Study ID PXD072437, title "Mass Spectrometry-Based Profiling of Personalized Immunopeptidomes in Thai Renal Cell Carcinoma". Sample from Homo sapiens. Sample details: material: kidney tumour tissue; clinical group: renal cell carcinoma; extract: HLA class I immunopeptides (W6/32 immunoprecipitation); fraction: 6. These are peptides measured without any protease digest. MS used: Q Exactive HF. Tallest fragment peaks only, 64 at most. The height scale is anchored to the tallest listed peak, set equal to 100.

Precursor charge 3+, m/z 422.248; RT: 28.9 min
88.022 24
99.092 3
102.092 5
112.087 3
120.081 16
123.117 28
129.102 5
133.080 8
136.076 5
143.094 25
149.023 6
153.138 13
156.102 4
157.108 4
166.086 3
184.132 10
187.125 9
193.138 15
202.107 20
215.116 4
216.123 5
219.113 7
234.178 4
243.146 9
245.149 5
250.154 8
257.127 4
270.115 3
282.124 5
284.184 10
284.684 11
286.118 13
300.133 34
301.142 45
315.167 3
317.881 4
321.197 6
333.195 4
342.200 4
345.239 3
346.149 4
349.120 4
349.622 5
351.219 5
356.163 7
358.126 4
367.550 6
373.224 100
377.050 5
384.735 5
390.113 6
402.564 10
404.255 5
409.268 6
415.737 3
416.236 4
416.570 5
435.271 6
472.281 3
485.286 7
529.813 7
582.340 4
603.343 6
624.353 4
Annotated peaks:
ion	m/z
imm(R-17)	112.087
imm(F)	120.081
b2^2	157.108
y1	166.086
b5-18^2	333.195
b5^2	342.200
b3-17	409.268
b6^2	415.737
precursor-18^3	416.236
precursor-17^3	416.570
y3	435.271
b7^2	472.281
y4	582.340
Top hit: RRLQEFLRF, 0.90
Modifications: none | Explained intensity: 11% | Backbone bonds with an ion: 5 of 8 | Taxon: Homo sapiens | Precursor neutral mass: 1263.722 Da | Order not shown by the fragments: L3-E5